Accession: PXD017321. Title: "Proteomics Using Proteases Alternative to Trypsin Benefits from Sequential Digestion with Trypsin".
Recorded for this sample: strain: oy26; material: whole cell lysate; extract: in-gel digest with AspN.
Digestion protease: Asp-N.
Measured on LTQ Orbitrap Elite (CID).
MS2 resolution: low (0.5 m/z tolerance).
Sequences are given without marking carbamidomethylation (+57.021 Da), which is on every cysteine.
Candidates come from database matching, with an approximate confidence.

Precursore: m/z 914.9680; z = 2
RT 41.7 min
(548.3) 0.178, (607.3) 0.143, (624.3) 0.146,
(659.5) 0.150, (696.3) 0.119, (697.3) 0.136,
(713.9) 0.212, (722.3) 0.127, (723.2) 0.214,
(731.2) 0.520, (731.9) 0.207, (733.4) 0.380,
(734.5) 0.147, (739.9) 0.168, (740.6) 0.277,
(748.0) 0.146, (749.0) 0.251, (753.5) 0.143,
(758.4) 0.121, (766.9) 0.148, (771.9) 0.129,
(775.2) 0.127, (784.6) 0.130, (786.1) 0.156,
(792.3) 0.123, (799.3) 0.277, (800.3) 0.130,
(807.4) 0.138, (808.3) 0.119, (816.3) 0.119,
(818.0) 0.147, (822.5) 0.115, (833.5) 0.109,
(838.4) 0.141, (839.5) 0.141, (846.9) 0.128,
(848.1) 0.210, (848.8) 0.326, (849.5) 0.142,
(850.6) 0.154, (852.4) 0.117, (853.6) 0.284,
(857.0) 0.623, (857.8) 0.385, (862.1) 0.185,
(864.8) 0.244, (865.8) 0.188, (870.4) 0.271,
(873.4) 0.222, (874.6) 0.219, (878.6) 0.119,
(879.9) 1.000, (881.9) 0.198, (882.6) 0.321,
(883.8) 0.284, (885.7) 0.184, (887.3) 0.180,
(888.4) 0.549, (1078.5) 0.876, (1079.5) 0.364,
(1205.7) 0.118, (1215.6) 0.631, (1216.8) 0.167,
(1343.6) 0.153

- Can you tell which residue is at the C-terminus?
  Residue: arginine (R).

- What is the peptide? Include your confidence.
  DVSAIKHPEEVHPTNR
Conf.: 99%

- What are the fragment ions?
  y5-17	607.3
y5	624.3
y6 or a7	723.2
b7-18	733.4
y7	852.4
y9	1078.5
y9 iso1	1079.5
b11	1205.7
y10	1215.6
y11	1343.6